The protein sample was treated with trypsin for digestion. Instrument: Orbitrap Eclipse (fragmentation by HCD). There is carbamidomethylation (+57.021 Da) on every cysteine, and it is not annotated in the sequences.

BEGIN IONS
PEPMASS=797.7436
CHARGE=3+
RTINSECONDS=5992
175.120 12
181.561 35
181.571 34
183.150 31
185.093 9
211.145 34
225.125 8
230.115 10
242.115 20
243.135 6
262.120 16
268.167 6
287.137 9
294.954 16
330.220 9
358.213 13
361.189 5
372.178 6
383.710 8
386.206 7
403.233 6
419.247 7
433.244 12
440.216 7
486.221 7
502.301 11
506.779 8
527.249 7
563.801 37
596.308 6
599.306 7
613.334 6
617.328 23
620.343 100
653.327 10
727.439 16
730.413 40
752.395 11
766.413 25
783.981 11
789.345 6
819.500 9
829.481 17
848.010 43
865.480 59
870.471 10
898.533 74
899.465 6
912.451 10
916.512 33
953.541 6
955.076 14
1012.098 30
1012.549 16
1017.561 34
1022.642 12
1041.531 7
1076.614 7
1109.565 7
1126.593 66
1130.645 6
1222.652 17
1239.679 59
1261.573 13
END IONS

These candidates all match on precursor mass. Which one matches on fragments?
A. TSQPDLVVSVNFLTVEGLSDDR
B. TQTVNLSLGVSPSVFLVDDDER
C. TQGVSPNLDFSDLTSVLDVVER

C
b and y ions matched to peaks: 1 for A, 2 for B and 14 for C.

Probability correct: 99%
Interpreted peaks:
y(1): 175.120
b(2): 230.115
b(3): 287.137
a(4): 358.213
b(4): 386.206
y(3): 403.233
PNLD internal: 440.216
y(4): 502.301
y(5): 617.328
y(6): 730.413
y(7): 829.481
b(9): 912.451
y(8): 916.512
y(9): 1017.561
y(10): 1130.645
b(12): 1261.573